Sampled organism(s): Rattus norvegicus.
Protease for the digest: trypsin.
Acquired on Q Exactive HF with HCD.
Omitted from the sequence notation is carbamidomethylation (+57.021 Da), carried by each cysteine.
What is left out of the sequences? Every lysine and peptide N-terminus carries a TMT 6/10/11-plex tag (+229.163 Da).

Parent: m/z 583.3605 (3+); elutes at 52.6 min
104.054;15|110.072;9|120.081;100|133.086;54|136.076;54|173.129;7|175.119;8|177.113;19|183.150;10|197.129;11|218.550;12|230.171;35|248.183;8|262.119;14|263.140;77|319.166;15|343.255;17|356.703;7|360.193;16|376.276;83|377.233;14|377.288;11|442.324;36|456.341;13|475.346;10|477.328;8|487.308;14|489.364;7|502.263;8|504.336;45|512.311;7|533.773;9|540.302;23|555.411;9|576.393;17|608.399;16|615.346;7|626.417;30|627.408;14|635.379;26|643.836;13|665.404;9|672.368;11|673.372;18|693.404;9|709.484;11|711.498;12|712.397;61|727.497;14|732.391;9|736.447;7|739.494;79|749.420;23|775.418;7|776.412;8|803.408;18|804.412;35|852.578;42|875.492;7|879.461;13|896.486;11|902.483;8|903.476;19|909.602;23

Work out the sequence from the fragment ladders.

With a charge of 3+, the precursor at m/z 583.3605 amounts to 1747.060 Da as a neutral molecule.

y fragments, read from the C-terminus, starting with one water and one proton (19.018):
y1 376.276: +357.258 = K(+229.16)
y2 504.336: +128.060 = Q
y3 635.379: +131.043 = M
y4 749.420: +114.041 = N
y5 896.486: +147.066 = F
Step from the last y ion to MH+: 851.58 = a stretch of undetermined residues

b ions: N-terminus first, starting mass one proton (1.007):
b1 343.255: +342.248 = L/I with the terminal +229.16
b2 442.324: +99.069 = V
b ion 739.494: +297.170 = a stretch of undetermined residues
b ion 852.578: +113.084 = L/I

Sequence with mass gaps: LV<297.170>LFNMQK. L stands for leucine or isoleucine, which have the same mass.

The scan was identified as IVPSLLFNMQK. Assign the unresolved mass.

PSL accounts for the 297.170 gap (calc. 297.169).
Its calculated mass is 1747.047 Da, and the precursor gives 1747.060.

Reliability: 99%
Fragment annotation: 376.28: y1, 504.34: y2, 635.38: y3, 749.42: y4, 896.49: y5, 343.26: b1, 442.32: b2, 739.49: b5, 852.58: b6, 487.31: y2-NH3, 732.39: y4-NH3, 879.46: y5-NH3, 608.40: b4-H2O, 711.50: a5, 197.13: VP internal, 262.12: FN internal, 672.37: PSLLFN internal, 104.05: imm. M, 120.08: imm. F, 230.17: whole tag